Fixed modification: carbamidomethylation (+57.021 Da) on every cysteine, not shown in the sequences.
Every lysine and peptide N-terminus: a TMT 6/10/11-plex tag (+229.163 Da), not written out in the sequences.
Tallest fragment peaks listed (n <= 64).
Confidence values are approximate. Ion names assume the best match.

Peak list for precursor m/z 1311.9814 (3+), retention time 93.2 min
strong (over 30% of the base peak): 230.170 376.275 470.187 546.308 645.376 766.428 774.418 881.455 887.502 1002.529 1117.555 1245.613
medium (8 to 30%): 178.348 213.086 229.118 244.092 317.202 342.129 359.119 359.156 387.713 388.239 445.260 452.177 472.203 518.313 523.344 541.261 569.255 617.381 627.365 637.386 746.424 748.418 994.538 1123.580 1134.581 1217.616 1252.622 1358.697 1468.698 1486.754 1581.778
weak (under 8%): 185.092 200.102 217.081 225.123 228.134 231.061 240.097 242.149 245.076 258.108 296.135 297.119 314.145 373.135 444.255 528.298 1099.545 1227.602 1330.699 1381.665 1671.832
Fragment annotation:
376.275 → y1
523.344 → y2
637.386 → y3
766.428 → y4
881.455 → y5
994.538 → y6
1123.580 → y7
1252.622 → y8
1381.665 → y9
1468.698 → y10
1581.778 → y11
317.202 → b1
388.239 → b2
445.260 → b3
546.308 → b4
645.376 → b5
774.418 → b6
887.502 → b7
1002.529 → b8
1117.555 → b9
1245.613 → b10
1358.697 → b11
1486.754 → b12
1671.832 → b14
748.418 → y4-H2O
528.298 → b4-H2O
627.365 → b5-H2O
1099.545 → b9-H2O
1227.602 → b10-H2O
518.313 → a4
617.381 → a5
746.424 → a6
1217.616 → a10
1330.699 → a11
185.092 → PD-CO internal
200.102 → QA internal
213.086 → PD internal
217.081 → SE internal
228.134 → NL internal
229.118 → VE internal
231.061 → DD internal
240.097 → EQ-H2O internal
242.149 → QI internal
244.092 → DQ internal
245.076 → DE internal
258.108 → EQ internal
314.145 → QAN internal
342.129 → PDE internal
359.119 → DDQ internal
373.135 → DEQ internal
470.187 → PDEQ internal
472.203 → LDDQ internal
569.255 → PDEQV internal
230.170 → tag ion
Top candidate: SAGTVELDDQIQANLPDEQVLSEEEIDENFK - 99%
Modified residues: only the fixed ones
Elemental formula: C163[13C]8H271N39[15N]2O64
Monoisotopic mass: 3932.9421 Da
Mass error: -5.0 ppm
Intensity explained: 92%
Backbone bonds with an ion: 24 of 30
From protein: Calpain-1 catalytic subunit (CAPN1, P07384)
Protein positions: 518-548
Organism: Homo sapiens
Precursor neutral mass: 3932.922 Da
Order taken from the database: A13-N14, L15-V20

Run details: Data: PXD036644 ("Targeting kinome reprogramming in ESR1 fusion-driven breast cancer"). Species in the dataset: Homo sapiens and Mus musculus. Experimental condition: material: patient-derived xenograft tumor; clinical group: ER-positive breast cancer; fraction: 05. The protein sample was treated with trypsin for digestion. Recorded with HCD fragmentation (instrument: LTQ Orbitrap).